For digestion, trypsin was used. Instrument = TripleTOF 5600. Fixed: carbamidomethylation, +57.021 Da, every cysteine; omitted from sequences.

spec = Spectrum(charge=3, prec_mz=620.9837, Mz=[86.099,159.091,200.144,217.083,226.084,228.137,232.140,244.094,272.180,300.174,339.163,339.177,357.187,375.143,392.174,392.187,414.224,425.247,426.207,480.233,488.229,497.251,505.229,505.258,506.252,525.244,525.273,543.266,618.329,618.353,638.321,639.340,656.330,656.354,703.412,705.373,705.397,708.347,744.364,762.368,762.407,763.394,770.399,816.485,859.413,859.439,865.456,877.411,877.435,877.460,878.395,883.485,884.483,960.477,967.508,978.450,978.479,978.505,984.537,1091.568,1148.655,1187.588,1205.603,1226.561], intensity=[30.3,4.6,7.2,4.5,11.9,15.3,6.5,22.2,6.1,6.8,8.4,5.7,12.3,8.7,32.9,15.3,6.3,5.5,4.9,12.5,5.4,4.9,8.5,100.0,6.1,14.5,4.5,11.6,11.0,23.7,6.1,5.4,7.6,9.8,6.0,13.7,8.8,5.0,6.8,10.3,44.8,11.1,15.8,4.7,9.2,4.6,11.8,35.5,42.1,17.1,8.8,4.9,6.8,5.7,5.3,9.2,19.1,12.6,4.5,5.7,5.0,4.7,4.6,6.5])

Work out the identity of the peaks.
232.140 y2 +GR; 392.174 y3 +C; 505.258 y4 +L; 618.329 y5 +I; 705.373 y6 +S; 762.407 y7 +G; 877.411 y8 +D; 978.479 y9 +T; 1091.568 y10 +L; 1205.603 y11 +N; 244.094 b2 +EN; 543.266 b4 +LW; 656.330 b5 +L; 770.399 b6 +N; 883.485 b7 +L; 984.537 b8 +T; 375.143 y3-NH3; 488.229 y4-NH3; 859.413 y8-H2O; 960.477 y9-H2O; 1187.588 y11-H2O; 744.364 y13-NH3++; 226.084 b2-H2O; 339.163 b3-H2O; 525.244 b4-H2O; 638.321 b5-H2O; 865.456 b7-H2O; 967.508 b8-NH3; 1226.561 b11-NH3; 217.083 int. TD; 228.137 int. NL; 272.180 int. LW-CO; 300.174 int. LW; 86.099 Imm-L/I; 159.091 Imm-W

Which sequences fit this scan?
{"ENLWLNLTDGSILCGR": "99%"}